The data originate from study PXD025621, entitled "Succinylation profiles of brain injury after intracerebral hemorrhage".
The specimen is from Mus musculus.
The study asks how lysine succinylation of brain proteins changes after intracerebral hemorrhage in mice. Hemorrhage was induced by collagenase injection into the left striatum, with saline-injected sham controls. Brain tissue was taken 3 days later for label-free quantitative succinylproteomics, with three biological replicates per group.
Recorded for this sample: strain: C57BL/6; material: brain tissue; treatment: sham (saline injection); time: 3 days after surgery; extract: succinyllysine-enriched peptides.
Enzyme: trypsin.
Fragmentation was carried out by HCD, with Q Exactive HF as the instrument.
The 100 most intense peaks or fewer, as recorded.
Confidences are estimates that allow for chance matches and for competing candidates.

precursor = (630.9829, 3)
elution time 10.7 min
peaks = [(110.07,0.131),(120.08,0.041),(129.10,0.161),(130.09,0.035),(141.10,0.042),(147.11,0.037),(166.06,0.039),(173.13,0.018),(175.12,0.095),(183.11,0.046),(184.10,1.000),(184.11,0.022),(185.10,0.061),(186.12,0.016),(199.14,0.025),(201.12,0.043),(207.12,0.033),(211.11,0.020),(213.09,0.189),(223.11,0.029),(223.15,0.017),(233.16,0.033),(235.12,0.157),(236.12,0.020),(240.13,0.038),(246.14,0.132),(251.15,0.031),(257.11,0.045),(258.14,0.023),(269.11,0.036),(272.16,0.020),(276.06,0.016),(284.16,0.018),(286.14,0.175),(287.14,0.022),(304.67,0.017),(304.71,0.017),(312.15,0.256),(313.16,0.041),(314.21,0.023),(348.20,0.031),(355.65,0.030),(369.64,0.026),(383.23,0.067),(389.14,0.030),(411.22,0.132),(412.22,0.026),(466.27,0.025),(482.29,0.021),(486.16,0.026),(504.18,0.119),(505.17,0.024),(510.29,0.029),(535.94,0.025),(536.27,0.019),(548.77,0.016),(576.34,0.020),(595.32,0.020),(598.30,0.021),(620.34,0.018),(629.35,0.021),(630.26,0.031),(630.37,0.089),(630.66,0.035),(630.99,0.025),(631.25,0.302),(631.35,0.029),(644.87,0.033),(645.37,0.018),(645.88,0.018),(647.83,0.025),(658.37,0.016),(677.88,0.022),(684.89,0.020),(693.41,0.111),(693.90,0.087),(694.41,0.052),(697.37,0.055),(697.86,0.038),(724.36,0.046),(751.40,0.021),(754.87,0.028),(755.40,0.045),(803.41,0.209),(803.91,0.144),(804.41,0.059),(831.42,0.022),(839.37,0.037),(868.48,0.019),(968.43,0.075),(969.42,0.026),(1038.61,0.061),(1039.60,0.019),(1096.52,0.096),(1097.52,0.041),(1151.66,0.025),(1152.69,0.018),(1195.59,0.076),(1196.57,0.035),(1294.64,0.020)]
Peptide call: GK(+100.02)PDVVVKEDEEYKR
Confidence: 90%
Chemical formula: C82H131N21O30; Calculated mass: 1889.9371 Da; Intensity explained: 29%; From protein: Acetyl-CoA acetyltransferase, mitochondrial (Acat1, Q8QZT1); Position in protein: 241-255; Measured neutral mass: 1889.927 Da
Annotated peaks: y1 175.12, a2 258.14, b2-NH3 269.11, b2 286.14, b2 13C 287.14, internal-PDV 312.15, internal-PDV 13C 313.16, internal-PDVV 411.22, y3 466.27, y13+++ 535.94, y13+++ 13C 536.27, y8++ 548.77, y4 595.32, y9++ 598.30, y10++ 647.83, y11++ 697.37, y5 724.36, y12++ 754.87, y13++ 803.41, y13++ 13C 803.91, y13++ 13C2 804.41, y7 968.43, y7 13C 969.42, y8 1096.52, y8 13C 1097.52, y9 1195.59